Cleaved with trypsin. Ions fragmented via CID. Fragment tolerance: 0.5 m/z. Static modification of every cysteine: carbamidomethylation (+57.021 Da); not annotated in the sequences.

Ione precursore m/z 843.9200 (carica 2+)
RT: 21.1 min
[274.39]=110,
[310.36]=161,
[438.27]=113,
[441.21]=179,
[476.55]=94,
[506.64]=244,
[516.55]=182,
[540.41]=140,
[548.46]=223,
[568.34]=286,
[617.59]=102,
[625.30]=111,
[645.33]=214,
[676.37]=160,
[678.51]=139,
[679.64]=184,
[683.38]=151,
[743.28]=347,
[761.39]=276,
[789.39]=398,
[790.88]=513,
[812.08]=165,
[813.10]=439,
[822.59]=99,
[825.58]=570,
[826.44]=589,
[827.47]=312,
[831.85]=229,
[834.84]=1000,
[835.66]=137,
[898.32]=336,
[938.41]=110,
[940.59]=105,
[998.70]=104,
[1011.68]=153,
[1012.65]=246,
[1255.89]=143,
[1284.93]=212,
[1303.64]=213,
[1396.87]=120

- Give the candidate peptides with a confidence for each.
  TTTEQDIGSHTIEVR (firm)

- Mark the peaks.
  274.39: y2+, 516.55: y4+, 617.59: y5+, 898.32: y8+, 1011.68: y9+, 506.64: y9++, 743.28: y13++, 676.37: b6+, 789.39: b7+, 1284.93: b12+, 834.84: precursor-H2O++